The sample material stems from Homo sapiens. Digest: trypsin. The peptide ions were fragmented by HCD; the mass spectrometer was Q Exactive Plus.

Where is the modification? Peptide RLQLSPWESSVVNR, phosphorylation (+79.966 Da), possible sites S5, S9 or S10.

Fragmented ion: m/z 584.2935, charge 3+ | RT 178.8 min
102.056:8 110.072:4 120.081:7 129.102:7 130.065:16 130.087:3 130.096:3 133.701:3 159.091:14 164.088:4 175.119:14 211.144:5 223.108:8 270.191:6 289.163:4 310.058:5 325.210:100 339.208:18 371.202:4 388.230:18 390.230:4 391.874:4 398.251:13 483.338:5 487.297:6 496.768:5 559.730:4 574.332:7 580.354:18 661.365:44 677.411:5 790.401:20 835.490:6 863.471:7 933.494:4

Judged by y(6)+ at 661.365 and y(7)+ at 790.401, the fit is to S5 and not to S9. Ion(s) y(5)+ at 574.332, y(6)+ at 661.365 and y(7)+ at 790.401: match for S5, no match for S10. S5 is the site: RLQLS[Phospho]PWESSVVNR.

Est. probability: 99%
Fragment matches: 661.37 [y(6)+], 790.40 [y(7)+], 580.35 [b(5)-H3PO4+], 388.23 [y(3)+], 339.21 [b(6)-H3PO4++], 175.12 [y(1)+], 159.09 [imm W], 398.25 [b(3)+], 102.06 [imm E], 574.33 [y(5)+], 487.30 [y(4)+], 270.19 [b(2)+], 677.41 [b(6)-H3PO4+], 496.77 [b(8)-H3PO4++], 371.20 [y(3)-NH3+], 289.16 [y(2)+]